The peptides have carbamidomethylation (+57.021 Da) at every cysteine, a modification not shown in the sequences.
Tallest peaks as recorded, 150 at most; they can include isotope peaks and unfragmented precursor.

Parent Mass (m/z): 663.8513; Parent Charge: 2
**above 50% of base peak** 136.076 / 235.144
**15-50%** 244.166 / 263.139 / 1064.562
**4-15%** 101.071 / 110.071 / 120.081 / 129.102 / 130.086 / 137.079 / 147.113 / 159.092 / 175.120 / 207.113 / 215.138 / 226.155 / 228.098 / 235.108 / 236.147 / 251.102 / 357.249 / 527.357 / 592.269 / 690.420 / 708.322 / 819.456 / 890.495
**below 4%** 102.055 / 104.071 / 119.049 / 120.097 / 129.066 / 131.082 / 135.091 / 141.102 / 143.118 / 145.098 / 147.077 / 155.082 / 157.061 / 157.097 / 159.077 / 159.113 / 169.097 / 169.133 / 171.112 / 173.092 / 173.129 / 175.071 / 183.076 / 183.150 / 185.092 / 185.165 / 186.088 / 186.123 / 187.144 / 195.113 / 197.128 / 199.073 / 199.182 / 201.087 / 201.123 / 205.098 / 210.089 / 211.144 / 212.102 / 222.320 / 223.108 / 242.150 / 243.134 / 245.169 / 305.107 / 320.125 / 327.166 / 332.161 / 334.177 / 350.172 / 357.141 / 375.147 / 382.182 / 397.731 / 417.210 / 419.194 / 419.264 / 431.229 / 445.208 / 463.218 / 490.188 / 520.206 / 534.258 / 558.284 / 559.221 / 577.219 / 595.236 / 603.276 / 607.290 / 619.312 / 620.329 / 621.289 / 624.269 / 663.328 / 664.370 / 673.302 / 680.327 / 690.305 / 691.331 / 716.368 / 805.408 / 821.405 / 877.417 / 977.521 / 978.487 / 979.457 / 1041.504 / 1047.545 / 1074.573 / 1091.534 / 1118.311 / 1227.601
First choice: VYSSAEYGLLPK
Confidence in the match: high
Error: +1.0 ppm; Bond coverage: 9 of 11; Measured neutral mass: 1325.688 Da
Interpreted peaks:
147.113,y1
244.166,y2
357.249,y3
527.357,y5
690.420,y6
819.456,y7
890.495,y8
977.521,y9
1064.562,y10
263.139,b2
350.172,b3
129.102,y1-H2O
130.086,y1-NH3
226.155,y2-H2O
1047.545,y10-NH3
332.161,b3-H2O
419.194,b4-H2O
235.144,a2
131.082,int. SA-CO
143.118,int. GL-CO
147.077,int. SS-CO
157.061,int. SS-H2O
159.077,int. SA
171.112,int. GL
173.092,int. AE-CO
175.071,int. SS
183.076,int. AE-H2O
183.150,int. LP-CO
201.087,int. AE
211.144,int. LP
223.108,int. YS-CO
251.102,int. YS
334.177,int. YGL
463.218,int. EYGL
102.055,imm E
136.076,imm Y
137.079,imm Y iso1
236.147,a2 iso1
245.169,y2 iso1

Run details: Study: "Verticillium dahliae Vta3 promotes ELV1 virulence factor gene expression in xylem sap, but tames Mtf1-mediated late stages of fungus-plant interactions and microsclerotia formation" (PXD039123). The sample is from Verticillium dahliae JR2. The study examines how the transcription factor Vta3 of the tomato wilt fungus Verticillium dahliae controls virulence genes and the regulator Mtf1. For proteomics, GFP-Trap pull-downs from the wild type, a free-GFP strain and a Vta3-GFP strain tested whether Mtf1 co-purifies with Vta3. Mycelium grown 5 days in potato dextrose medium; protein extraction, GFP-Trap agarose pull-down, chloroform-methanol extraction, trypsin digest with RapiGest, StageTip cleanup; nanoLC-MS/MS on Q Exactive HF (HCD), MaxQuant/Perseus label-free analysis. Digestion: trypsin. Note that the instrument was Q Exactive HF. Multiply charged fragments may be listed at their singly charged m/z, since the data were charge-deconvoluted.